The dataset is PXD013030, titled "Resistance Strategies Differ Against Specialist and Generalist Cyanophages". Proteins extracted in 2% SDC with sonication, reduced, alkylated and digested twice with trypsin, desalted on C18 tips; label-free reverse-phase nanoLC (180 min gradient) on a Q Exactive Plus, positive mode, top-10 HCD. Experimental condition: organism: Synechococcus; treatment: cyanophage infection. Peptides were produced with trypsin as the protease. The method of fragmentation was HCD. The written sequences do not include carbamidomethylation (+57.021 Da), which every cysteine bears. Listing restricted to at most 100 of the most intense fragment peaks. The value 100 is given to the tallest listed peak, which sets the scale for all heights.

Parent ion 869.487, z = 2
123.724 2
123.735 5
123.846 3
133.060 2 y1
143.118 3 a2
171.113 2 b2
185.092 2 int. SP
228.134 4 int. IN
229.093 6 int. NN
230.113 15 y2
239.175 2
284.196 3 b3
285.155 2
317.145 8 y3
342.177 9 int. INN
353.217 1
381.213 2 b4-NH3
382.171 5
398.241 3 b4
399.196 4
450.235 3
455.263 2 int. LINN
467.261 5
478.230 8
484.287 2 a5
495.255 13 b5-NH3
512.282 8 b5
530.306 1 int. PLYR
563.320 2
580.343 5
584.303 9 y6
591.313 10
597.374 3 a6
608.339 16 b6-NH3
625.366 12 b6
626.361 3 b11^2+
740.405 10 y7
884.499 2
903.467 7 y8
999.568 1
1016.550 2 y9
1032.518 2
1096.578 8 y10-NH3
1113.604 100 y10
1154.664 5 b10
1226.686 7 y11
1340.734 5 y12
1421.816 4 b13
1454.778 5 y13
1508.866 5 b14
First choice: GLINNLPLYRPGISPN (almost certain, 99%)
Backbone bonds with an ion: 13 of 15; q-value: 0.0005; Measured neutral mass: 1736.959 Da; Peptide ends: one end was not made by the enzyme; Order not fixed by the main ion series: G1-L2, G12-I13